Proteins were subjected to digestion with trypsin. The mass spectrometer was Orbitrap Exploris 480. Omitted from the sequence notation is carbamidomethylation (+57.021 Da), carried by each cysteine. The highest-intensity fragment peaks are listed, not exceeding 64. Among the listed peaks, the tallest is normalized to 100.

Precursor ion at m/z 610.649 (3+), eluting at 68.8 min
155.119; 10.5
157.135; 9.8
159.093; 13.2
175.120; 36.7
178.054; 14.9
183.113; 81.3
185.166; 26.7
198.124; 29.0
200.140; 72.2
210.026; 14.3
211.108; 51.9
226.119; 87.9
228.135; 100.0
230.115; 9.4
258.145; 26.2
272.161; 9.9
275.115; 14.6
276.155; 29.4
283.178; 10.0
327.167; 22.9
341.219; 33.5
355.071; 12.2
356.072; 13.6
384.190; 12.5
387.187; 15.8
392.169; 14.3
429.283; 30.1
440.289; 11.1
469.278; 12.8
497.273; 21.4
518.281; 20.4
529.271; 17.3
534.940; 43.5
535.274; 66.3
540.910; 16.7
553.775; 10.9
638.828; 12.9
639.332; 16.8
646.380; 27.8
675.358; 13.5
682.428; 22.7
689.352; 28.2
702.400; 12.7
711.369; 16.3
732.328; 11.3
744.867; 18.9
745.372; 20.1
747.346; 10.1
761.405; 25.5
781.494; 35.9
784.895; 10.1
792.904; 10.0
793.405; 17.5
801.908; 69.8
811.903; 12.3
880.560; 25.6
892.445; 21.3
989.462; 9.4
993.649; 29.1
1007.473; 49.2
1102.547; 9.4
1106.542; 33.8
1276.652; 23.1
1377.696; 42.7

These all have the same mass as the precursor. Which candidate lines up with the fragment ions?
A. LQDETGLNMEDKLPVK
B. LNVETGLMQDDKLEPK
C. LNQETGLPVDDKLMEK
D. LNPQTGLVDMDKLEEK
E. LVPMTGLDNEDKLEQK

Choose D, LNPQTGLVDMDKLEEK. Matched b and y ions by option: 0 for A, 2 for B, 3 for C, 14 for D and 0 for E.

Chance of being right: 0.99
Interpreted peaks:
b_2 228.135
int. PQ 226.119
a_2 200.140
y_14²⁺ 801.908
y_14³⁺ 13C 535.274
b_2-NH3 211.108
y_8 1007.473
y_14³⁺ 534.940
y_12 1377.696
y_9 1106.542
y_2 276.155
int. PQ-CO 198.124
y_12²⁺ 689.352
y_5 646.380
y_2-H2O 258.145
y_6 761.405
y_11 1276.652
int. PQT 327.167
int. PQTGL 497.273
y_7 892.445
y_4 518.281
y_13-NH3²⁺ 13C 745.372
y_13-NH3²⁺ 744.867
y_14-H2O²⁺ 13C 793.405
y_11²⁺ 13C 639.332
y_3-H2O 387.187
y_11²⁺ 638.828
int. PQTG 384.190
y_9²⁺ 553.775
y_14-H2O²⁺ 792.904
int. TGL 272.161
int. QT 230.115
y_8-H2O 989.462